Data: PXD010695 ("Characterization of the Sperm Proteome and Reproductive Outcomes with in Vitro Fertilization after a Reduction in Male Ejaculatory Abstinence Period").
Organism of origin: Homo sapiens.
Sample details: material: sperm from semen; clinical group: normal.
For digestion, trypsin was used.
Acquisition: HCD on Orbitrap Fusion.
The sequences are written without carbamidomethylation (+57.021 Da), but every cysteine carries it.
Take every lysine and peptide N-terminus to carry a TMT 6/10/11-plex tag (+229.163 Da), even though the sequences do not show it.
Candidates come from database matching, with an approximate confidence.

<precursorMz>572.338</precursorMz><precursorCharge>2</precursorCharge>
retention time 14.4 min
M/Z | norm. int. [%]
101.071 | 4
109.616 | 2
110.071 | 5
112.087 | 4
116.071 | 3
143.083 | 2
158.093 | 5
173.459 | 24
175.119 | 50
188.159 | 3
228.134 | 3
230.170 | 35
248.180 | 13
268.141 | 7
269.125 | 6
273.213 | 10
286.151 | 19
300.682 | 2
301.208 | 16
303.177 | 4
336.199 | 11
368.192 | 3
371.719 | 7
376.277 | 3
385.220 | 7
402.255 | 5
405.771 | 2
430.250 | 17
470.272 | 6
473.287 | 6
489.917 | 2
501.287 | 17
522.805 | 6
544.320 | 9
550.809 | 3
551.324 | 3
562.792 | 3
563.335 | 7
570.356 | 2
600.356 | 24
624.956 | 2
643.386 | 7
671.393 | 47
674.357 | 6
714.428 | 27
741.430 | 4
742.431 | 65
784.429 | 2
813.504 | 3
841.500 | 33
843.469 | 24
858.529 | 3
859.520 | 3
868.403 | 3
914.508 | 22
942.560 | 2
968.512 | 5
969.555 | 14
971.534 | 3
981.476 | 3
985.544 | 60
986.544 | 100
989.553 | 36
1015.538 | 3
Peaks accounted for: 175.119 = y1, 303.177 = y2, 473.287 = y4, 544.320 = y5, 643.386 = y6, 714.428 = y7, 843.469 = y8, 301.208 = b1, 430.250 = b2, 501.287 = b3, 600.356 = b4, 671.393 = b5, 742.431 = b6, 841.500 = b7, 969.555 = b8, 158.093 = y1-17, 286.151 = y2-17, 385.220 = y3-17, 273.213 = a1, 402.255 = a2, 813.504 = a7, 563.335 = precursor-18^2+, 143.083 = internal-AA, 228.134 = internal-VQ, 101.071 = imm(Q), 112.087 = imm(R-17), 230.170 = cleaved tag
Putative IDs:
1. AEAVAAVQR (confident, 99%)
Modifications: only the fixed ones
Elemental formula: C46[13C]4H87N14[15N]O15
Backbone bonds with an ion: 8 of 8
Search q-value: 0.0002
From protein: Rab GTPase-binding effector protein 2 (RABEP2, Q9H5N1)
Residues: 69-77
Precursor neutral mass: 1142.661 Da